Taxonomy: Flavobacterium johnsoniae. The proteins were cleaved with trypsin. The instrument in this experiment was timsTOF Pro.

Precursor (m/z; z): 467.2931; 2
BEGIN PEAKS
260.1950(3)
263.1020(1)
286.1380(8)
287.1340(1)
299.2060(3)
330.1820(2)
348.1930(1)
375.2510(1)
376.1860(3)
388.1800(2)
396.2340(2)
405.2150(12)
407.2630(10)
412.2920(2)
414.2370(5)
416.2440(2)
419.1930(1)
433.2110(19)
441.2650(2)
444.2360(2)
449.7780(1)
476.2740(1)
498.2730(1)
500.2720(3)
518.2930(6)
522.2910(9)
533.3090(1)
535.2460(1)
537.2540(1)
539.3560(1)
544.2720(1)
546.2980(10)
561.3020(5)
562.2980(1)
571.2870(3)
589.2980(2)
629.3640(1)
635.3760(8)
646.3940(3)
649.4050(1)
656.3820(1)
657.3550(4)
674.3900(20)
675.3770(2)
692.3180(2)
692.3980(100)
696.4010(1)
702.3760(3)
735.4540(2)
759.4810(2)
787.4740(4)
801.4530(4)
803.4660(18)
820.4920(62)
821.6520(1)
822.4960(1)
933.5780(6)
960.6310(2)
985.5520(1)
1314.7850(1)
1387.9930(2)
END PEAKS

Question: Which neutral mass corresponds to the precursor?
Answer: That works out to 932.572 Da: (m/z − 1.00728) × 2.

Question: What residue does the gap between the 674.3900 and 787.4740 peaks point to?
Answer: It works out to 113.0840, which fits leucine or isoleucine (L/I) (residue mass 113.0841).

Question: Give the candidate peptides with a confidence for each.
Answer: LKGIDFIK [confident]

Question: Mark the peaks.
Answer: y2 (260.1950) | int. DF (263.1020) | int. GID (286.1380) | b3 (299.2060) | int. IDF (376.1860) | y3 (407.2630) | b4 (412.2920) | int. KGID (414.2370) | int. GIDF (433.2110) | y4 (522.2910) | y5 (635.3760) | a6 (646.3940) | b6-H2O (656.3820) | b6-NH3 (657.3550) | b6 (674.3900) | y6-NH3 (675.3770) | y6 (692.3980) | a7 (759.4810) | b7 (787.4740) | y7-NH3 (803.4660) | y7 (820.4920) | precursor (933.5780)

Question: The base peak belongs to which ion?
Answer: m/z 692.3980 is assigned as y6, that is, the last 6 residues (GIDFIK), charge 1+.

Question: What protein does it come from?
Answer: Type IV secretion system putative lipoprotein virB7 (SAMN05444388_10113, A0A1M5FMN5), residues 484 to 491 (not unique: other genes encoding it, 1).

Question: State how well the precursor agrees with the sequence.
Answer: Calculation gives m/z 467.2920, hence an error of +2.3 ppm.

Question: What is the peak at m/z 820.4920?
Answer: m/z 820.4920, ion y7, the last 7 residues (KGIDFIK), charge 1+.